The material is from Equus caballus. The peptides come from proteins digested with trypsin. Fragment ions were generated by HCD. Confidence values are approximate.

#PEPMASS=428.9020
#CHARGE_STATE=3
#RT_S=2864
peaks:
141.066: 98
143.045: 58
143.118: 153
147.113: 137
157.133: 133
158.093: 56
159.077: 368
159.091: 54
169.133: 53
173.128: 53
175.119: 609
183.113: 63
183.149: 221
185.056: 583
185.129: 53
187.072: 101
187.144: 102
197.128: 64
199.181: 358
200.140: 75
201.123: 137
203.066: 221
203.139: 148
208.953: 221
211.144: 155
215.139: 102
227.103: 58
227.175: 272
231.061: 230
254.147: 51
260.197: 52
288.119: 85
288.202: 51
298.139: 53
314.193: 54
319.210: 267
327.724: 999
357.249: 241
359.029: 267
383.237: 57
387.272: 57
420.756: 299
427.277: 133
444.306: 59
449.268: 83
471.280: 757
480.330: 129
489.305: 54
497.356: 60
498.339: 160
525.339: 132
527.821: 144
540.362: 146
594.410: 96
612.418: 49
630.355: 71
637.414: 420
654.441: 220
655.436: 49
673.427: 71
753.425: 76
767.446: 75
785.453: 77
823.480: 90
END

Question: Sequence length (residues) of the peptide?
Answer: The peptide is 11 residues long.

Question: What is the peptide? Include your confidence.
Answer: DDITGEPLIRR
Conf.: 0.99

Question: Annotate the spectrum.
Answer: y1 (175.119), y3 (444.306), y5 (654.441), y5 2+ (327.724), y7 2+ (420.756), y8 2+ (471.280), y9 2+ (527.821), b2 (231.061), y1-NH3 (158.093), y2-NH3 (314.193), y3-NH3 (427.277), y4-NH3 (540.362), y5-NH3 (637.414), y5-NH3 2+ (319.210), y6-H2O 2+ (383.237), y7-NH3 (823.480), a2 (203.066), internal TG-H2O (141.066), internal TG (159.077), internal PL-CO (183.149), internal GE (187.072), internal IT-CO (187.144), internal IT-H2O (197.128), internal LI-CO (199.181), internal PL (211.144), internal IT (215.139), internal EP (227.103), internal LI (227.175), internal TGE (288.119), internal PLIR (480.330)

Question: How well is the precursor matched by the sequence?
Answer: Calculation gives m/z 428.9017, hence an error of +0.6 ppm.

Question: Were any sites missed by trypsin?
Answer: The number of missed sites is 1: after R10.

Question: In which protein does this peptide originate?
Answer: Adenylate kinase 2, mitochondrial (AK2, F6XJN4), residues 167 to 177.